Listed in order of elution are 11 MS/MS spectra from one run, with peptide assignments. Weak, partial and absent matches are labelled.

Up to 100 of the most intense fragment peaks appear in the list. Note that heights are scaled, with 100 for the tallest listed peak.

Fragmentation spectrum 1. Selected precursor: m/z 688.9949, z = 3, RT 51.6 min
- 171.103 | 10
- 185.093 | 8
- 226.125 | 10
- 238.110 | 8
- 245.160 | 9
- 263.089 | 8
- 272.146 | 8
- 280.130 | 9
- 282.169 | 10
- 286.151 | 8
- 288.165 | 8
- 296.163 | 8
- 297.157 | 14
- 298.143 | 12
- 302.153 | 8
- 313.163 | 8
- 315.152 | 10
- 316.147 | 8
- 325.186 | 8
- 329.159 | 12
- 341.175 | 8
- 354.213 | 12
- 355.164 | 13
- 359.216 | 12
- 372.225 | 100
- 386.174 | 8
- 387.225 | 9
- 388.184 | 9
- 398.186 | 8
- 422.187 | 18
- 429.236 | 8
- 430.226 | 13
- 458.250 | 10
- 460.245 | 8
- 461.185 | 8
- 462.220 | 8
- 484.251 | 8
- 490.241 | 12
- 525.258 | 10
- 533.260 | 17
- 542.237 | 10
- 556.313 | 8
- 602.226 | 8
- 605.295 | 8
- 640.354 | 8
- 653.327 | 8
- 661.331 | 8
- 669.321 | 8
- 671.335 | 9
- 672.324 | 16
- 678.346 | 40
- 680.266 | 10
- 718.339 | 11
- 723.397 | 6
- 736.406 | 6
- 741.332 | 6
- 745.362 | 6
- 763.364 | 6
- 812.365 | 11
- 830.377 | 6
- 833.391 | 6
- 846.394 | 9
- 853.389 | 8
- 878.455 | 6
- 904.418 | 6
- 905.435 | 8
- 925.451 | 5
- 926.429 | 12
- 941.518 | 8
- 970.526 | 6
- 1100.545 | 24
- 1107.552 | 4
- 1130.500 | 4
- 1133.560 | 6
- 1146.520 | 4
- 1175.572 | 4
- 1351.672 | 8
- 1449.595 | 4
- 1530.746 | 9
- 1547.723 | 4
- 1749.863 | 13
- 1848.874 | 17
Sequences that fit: unassigned
Precursor neutral mass: 2063.963 Da

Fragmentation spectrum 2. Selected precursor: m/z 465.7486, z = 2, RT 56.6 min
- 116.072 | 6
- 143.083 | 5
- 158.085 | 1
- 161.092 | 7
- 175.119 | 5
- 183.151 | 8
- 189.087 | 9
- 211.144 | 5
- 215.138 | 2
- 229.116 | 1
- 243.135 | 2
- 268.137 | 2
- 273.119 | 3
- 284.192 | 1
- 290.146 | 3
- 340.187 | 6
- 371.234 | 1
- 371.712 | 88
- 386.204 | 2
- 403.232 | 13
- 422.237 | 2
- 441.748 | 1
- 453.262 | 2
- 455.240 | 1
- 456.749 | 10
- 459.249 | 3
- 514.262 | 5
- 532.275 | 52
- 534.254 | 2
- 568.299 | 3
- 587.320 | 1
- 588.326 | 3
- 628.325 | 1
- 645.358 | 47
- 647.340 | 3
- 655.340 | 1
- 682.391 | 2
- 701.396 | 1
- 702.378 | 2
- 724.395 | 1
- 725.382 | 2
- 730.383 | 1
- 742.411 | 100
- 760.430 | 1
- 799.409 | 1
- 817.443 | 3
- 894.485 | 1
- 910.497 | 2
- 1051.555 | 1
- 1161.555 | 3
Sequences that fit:
* STPLEIDR - 98%
PTMs: none | Elemental formula: C39H67N11O15 | Error: +0.9 ppm | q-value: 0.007 | Precursor neutral mass: 929.483 Da
Fragment assignments:
- a2, 161.092
- y1, 175.119
- int(PL-CO), 183.151
- b2, 189.087
- int(PL), 211.144
- int(LE-CO), 215.138
- int(LE), 243.135
- y2-NH3, 273.119
- y2, 290.146
- int(PLE), 340.187
- y6²⁺, 371.712
- y3-NH3, 386.204
- y3, 403.232
- y7²⁺, 422.237
- p-H2O²⁺, 456.749
- y4-H2O, 514.262
- y4, 532.275
- int(PLEID), 568.299
- y5-NH3, 628.325
- y5, 645.358
- y6-H2O, 724.395
- y6-NH3, 725.382
- y6, 742.411

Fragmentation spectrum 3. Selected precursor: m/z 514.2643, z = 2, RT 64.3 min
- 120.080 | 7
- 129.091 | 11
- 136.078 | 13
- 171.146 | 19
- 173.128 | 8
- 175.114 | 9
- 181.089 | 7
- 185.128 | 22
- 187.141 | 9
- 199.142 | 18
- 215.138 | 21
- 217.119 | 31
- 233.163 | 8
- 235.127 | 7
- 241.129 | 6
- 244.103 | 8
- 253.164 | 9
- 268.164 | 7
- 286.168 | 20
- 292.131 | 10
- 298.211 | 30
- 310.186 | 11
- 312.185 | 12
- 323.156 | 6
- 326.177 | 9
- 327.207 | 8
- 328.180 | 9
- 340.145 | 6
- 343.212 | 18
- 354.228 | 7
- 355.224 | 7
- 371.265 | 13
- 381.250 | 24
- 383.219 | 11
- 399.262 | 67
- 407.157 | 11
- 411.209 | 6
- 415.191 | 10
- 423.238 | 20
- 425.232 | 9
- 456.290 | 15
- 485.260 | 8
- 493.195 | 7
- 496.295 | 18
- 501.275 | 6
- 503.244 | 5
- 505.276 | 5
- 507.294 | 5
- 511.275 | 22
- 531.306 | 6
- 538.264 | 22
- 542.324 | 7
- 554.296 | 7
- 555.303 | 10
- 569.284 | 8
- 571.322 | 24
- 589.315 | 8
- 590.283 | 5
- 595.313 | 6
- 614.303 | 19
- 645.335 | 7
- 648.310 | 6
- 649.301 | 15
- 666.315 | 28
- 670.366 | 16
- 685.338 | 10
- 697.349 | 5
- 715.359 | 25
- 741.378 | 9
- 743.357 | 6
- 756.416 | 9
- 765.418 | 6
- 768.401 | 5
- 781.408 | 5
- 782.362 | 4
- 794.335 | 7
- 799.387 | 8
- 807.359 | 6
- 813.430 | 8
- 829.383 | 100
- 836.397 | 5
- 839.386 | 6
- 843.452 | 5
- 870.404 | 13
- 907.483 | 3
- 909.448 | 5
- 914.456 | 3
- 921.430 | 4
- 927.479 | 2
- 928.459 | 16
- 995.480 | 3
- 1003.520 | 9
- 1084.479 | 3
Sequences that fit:
* VVYQDFTR - 80%
Precursor neutral mass: 1026.514 Da
Fragment assignments:
- imm F, 120.080
- imm Y, 136.078
- a2, 171.146
- b2, 199.142
- int(YQD), 407.157
- y6²⁺, 415.191
- y3, 423.238
- y4, 538.264
- y5-H2O, 648.310
- y5-NH3, 649.301
- y5, 666.315
- y6, 829.383
- b7-NH3, 836.397
- y7, 928.459

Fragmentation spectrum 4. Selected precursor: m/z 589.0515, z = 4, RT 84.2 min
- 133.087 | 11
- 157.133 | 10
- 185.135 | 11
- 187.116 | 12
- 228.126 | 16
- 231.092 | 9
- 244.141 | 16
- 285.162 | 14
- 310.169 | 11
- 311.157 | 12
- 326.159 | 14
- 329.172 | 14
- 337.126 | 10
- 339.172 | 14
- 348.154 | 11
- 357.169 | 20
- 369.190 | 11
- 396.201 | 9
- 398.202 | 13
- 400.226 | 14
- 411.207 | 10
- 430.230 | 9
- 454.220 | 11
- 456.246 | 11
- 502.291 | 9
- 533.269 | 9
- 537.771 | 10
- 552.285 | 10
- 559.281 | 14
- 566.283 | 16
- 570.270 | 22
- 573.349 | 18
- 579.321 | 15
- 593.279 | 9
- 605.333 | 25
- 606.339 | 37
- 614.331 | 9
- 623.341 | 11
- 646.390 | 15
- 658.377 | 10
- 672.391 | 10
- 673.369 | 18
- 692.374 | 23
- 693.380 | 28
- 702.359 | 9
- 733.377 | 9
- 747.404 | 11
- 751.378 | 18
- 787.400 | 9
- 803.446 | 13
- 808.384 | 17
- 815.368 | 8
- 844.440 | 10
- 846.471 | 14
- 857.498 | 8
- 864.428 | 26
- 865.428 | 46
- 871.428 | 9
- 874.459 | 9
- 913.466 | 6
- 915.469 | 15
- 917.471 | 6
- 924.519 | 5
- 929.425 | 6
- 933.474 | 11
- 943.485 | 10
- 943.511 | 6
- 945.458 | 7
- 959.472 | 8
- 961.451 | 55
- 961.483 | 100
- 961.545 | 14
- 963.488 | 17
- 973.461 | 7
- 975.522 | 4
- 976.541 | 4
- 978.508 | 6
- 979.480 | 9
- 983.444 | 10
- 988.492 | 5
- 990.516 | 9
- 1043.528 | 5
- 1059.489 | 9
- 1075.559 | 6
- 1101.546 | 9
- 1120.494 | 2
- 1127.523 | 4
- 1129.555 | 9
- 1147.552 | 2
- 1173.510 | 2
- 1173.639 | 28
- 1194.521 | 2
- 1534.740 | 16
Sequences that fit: unidentified
Precursor neutral mass: 2352.177 Da

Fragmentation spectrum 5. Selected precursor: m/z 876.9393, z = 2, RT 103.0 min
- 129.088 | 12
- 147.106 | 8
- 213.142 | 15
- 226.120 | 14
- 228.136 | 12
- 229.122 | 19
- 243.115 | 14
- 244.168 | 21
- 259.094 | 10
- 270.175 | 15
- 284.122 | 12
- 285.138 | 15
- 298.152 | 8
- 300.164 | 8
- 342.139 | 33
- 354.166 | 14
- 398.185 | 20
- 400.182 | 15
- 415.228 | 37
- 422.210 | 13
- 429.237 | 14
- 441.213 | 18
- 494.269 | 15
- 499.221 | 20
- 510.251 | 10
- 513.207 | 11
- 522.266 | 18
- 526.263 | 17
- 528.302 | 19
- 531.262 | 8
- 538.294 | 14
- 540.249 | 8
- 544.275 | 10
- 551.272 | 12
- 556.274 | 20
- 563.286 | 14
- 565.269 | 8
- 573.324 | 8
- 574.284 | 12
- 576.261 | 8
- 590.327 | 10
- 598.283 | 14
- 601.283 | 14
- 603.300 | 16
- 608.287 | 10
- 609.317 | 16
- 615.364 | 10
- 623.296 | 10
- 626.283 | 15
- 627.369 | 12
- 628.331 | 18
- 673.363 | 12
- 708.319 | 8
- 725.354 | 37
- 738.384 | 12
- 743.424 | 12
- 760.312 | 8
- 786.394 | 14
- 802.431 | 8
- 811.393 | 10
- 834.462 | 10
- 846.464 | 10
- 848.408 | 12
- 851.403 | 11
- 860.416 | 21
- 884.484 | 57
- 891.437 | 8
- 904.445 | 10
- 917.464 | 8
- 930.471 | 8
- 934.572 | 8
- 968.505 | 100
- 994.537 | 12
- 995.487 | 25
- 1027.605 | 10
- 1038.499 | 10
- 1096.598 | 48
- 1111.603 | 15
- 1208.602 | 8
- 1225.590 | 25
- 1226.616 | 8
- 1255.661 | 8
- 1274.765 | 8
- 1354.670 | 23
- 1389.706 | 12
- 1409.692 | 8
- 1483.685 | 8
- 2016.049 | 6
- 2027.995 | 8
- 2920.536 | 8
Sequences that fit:
* GLVEEEGAPEDVLGNPK - 80%
Precursor neutral mass: 1751.864 Da
Fragment assignments:
- y2, 244.168
- y4, 415.228
- b5-H2O, 510.251
- y9, 968.505
- y12-NH3, 1208.602
- y12, 1225.590
- y13, 1354.670
- y14, 1483.685

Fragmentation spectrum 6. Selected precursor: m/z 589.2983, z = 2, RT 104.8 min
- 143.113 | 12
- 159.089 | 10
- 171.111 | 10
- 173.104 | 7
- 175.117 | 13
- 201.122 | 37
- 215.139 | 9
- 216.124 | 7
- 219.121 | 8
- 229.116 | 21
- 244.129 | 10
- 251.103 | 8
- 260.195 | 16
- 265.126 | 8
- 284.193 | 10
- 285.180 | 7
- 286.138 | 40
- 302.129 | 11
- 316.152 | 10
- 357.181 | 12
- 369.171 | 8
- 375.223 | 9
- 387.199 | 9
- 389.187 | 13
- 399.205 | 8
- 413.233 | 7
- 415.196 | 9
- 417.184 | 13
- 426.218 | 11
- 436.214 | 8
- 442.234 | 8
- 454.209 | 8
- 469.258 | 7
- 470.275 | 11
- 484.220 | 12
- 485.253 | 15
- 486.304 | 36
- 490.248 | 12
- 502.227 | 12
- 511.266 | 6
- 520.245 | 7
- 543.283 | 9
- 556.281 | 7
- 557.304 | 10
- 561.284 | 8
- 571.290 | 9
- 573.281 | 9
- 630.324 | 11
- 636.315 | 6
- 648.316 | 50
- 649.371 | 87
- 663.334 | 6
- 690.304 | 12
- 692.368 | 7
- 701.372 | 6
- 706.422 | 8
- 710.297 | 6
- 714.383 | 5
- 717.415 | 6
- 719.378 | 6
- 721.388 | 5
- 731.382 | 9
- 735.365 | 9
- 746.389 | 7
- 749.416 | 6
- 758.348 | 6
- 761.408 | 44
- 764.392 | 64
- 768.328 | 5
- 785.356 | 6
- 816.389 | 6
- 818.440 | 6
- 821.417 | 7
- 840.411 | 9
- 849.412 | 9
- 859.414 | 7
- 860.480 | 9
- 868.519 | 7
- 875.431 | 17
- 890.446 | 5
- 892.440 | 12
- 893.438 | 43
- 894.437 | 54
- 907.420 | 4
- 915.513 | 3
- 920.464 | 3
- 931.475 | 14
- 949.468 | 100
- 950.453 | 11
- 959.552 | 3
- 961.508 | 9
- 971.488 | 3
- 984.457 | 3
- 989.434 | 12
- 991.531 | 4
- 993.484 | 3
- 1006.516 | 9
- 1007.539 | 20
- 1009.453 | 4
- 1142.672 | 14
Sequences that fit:
* DIGMISADDLK - 90%
PTMs: none | Elemental formula: C49H84N12O19S | Error: +10.5 ppm | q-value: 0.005 | Precursor neutral mass: 1176.582 Da
Fragment assignments:
- a2, 201.122
- b2, 229.116
- y2, 260.195
- b3, 286.138
- y6-NH3²⁺, 316.152
- y3, 375.223
- y4, 490.248
- y5, 561.284
- y6, 648.316
- y8, 892.440
- y9, 949.468

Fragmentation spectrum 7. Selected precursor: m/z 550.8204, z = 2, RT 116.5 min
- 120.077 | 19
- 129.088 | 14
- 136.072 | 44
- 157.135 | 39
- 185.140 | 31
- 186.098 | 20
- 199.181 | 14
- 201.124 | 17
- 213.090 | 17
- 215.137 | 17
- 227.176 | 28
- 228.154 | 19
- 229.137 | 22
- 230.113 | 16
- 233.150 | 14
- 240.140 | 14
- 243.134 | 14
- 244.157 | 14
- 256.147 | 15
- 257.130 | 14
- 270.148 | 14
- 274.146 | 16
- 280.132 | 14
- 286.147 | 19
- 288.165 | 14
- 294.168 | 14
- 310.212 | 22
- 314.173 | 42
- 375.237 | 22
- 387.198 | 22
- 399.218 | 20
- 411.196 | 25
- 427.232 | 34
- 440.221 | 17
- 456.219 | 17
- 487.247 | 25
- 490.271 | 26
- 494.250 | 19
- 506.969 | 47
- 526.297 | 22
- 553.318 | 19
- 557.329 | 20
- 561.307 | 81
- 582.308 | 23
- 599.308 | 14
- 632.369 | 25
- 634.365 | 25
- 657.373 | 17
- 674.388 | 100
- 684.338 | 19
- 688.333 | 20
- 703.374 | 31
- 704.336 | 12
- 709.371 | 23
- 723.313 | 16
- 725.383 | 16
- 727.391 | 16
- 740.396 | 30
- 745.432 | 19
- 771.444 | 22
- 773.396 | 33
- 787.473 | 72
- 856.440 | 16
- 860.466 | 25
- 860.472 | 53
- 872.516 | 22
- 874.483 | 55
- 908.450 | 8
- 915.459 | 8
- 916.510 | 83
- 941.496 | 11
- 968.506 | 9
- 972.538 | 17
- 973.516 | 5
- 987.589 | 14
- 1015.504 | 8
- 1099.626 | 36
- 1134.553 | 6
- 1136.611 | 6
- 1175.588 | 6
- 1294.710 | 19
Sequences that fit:
* AIEILADSIR - 95%
PTMs: none | Elemental formula: C48H85N13O16 | Error: +2.3 ppm | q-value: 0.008 | Precursor neutral mass: 1099.626 Da
Fragment assignments:
- a2, 157.135
- b3, 314.173
- y3, 375.237
- y4, 490.271
- y5, 561.307
- y6, 674.388
- y7, 787.473
- y8, 916.510

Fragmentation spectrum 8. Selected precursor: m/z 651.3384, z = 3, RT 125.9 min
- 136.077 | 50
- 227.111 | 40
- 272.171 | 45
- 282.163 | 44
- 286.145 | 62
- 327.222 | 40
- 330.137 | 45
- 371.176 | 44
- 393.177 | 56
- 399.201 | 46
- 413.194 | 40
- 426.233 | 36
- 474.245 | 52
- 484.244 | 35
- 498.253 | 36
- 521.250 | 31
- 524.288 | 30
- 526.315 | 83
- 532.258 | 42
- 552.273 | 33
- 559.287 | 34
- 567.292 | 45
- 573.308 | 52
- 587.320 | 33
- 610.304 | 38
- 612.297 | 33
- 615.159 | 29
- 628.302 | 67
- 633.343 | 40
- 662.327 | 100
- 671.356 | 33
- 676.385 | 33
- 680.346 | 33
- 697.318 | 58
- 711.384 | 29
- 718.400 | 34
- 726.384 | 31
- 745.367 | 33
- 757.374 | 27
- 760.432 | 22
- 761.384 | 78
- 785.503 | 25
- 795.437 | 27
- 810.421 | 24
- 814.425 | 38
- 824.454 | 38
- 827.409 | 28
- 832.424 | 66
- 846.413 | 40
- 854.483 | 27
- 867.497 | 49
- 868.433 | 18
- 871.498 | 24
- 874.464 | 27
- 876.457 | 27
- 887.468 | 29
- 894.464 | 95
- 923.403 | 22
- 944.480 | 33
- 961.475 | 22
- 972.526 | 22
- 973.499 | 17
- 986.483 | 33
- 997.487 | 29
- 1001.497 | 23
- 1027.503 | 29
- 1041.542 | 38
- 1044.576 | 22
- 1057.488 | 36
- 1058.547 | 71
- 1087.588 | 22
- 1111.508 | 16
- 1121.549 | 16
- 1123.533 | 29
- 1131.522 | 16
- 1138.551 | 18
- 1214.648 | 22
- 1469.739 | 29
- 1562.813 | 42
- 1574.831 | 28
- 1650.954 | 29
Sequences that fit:
* LRQQPGVDPEAVMEGVAR - 70%
Precursor neutral mass: 1950.993 Da
Fragment assignments:
- y10-NH3²⁺, 521.250
- b4, 526.315
- b10-NH3²⁺, 552.273
- y12-NH3²⁺, 628.302
- y6, 662.327
- y7, 761.384
- y8-H2O, 814.425
- y8, 832.424
- b8-H2O, 876.457
- b8, 894.464
- y9, 961.475
- y10, 1058.547

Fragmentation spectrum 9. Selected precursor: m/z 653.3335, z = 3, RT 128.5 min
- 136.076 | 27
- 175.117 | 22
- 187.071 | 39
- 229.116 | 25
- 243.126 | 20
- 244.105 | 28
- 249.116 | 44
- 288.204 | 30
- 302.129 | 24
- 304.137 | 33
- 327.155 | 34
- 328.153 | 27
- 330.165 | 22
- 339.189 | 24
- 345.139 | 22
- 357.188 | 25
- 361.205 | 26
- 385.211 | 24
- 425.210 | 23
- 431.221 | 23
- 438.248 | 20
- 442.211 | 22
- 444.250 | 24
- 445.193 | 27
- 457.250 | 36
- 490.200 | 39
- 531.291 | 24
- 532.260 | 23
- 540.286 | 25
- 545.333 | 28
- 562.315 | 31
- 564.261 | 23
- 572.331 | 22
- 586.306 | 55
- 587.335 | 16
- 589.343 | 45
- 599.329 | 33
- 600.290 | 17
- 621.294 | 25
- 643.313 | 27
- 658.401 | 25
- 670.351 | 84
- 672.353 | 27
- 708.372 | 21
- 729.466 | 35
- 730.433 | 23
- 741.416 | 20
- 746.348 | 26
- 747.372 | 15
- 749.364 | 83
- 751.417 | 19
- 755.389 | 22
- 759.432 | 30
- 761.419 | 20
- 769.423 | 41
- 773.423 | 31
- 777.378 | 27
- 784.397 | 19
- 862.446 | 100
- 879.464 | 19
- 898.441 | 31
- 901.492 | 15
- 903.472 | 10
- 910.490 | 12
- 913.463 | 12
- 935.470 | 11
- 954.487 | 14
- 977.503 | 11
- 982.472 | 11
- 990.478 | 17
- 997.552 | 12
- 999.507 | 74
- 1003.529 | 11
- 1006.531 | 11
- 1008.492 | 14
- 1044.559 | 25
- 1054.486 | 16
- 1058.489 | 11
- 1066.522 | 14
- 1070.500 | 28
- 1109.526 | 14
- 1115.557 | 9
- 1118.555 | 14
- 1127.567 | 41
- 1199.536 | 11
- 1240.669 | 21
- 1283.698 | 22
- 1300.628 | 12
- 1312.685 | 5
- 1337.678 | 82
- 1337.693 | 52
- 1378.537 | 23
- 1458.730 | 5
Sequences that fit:
* DAGTYIPLQHLYEGQPR - 99%
PTMs: none | Elemental formula: C88H132N24O27 | Error: +4.7 ppm | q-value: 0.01 | Precursor neutral mass: 1956.979 Da
Fragment assignments:
- imm Y, 136.076
- y1, 175.117
- b2, 187.071
- b4, 345.139
- y4, 457.250
- b5-H2O, 490.200
- y5, 586.306
- b6, 621.294
- y6, 749.364
- y7, 862.446
- y16-NH3²⁺, 913.463
- y8-NH3, 982.472
- y8, 999.507
- y9, 1127.567
- y11, 1337.693
Likely interfering peptide: IERAEAVADDETLDGLIK, 3+, precursor 653.33. Ions: y5 545.333, b6 670.351, b7 769.423, y9 1003.529, y10 1118.555

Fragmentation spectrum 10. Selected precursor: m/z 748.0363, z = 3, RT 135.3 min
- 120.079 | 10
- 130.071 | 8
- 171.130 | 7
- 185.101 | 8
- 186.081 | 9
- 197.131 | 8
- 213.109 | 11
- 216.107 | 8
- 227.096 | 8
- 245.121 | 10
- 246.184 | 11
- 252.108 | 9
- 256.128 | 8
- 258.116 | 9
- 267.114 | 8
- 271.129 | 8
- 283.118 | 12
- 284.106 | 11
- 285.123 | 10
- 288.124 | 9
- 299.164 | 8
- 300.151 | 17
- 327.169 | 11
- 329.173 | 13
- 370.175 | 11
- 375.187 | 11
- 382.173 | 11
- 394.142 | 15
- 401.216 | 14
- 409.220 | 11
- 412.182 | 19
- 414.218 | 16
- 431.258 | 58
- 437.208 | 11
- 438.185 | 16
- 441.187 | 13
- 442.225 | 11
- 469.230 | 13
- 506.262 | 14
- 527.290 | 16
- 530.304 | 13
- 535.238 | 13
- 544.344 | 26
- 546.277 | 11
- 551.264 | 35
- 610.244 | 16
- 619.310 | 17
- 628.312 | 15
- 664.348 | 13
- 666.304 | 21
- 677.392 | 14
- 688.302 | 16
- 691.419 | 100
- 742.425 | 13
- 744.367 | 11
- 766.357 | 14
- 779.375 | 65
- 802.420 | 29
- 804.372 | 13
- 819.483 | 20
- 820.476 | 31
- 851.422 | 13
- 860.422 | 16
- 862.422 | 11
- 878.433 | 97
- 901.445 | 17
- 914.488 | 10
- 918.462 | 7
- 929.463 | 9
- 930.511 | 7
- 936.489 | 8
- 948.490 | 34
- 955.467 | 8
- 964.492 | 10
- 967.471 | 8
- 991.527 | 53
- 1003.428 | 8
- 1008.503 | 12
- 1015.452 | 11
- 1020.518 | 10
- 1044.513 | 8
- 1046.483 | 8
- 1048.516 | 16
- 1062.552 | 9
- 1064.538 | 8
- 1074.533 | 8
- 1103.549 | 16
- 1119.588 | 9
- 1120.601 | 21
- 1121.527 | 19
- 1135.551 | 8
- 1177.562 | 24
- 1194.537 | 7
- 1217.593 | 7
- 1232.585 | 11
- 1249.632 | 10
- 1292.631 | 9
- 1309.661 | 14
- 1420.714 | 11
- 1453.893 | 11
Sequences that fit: no confident match
Precursor neutral mass: 2241.087 Da

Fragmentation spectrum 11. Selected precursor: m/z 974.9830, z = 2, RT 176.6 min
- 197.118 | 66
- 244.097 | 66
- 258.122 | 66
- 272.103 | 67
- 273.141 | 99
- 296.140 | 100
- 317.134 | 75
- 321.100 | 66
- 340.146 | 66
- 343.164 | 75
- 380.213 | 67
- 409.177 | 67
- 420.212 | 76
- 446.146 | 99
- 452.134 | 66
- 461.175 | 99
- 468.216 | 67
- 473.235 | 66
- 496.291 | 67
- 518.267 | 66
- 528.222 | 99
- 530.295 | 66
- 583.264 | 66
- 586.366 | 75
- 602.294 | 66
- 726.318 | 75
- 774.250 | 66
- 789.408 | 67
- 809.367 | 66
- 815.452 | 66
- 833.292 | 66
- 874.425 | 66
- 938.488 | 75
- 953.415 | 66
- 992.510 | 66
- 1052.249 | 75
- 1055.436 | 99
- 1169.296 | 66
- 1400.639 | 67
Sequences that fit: no confident match
Precursor neutral mass: 1947.951 Da

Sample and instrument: Native proteomes of marine sediment microbial communities from sites along a latitudinal temperature gradient were analysed by shotgun proteomics. The study asks whether enzyme thermal adaptation to habitat temperature (mean annual temperature and variability) explains microbiome thermal plasticity. The sample: organism: marine sediment microbial community; material: marine sediment proteome. The enzyme used for digestion was trypsin. The instrument used was TripleTOF 5600.